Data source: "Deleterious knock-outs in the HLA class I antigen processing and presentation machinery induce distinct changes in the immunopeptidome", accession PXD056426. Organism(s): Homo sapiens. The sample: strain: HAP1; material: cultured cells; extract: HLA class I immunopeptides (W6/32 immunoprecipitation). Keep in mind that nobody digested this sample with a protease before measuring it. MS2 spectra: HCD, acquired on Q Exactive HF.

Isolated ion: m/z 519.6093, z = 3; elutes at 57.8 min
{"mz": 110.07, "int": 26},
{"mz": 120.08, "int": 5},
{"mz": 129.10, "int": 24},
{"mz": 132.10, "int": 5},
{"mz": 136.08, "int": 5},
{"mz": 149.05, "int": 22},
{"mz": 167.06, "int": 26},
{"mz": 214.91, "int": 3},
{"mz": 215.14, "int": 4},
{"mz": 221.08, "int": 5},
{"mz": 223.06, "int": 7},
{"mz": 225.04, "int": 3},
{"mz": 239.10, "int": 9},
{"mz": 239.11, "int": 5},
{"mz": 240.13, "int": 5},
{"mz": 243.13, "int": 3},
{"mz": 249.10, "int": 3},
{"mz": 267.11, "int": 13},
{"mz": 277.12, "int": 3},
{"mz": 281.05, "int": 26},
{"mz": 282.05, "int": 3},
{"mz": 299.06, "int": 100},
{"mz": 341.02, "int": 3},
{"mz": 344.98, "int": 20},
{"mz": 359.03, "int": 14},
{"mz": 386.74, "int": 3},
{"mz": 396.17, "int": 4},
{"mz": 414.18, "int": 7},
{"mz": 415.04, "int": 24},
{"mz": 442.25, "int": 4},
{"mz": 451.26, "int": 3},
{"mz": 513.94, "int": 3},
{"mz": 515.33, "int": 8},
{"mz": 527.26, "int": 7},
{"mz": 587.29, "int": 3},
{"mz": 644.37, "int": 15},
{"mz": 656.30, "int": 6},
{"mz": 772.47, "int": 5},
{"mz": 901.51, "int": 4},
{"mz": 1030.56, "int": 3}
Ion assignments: 110.07 -> immonium H, 120.08 -> immonium F, 132.10 -> y1, 239.11 -> a2, 249.10 -> b2-H2O, 267.11 -> b2, 386.74 -> y6^2, 396.17 -> b3-H2O, 414.18 -> b3, 442.25 -> y7-H2O^2, 451.26 -> y7^2, 513.94 -> precursor-NH3^3, 515.33 -> y4, 527.26 -> b4, 644.37 -> y5, 656.30 -> b5, 772.47 -> y6, 901.51 -> y7, 1030.56 -> y8
Match: HEFIEEKENRLL
Reliability: 0.99
Modifications: none
Theoretical neutral mass: 1555.7995 Da
Precursor mass error: +4.2 ppm
Matched intensity: 29%
Backbone bonds with an ion: 8 of 11
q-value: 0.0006
From protein: Anaphase-promoting complex subunit 1 (ANAPC1, Q9H1A4)
Residues: 1060-1071
Taxon: Homo sapiens
Neutral mass: 1555.806 Da
Stretches of unproven order: H1-E2, N9-L11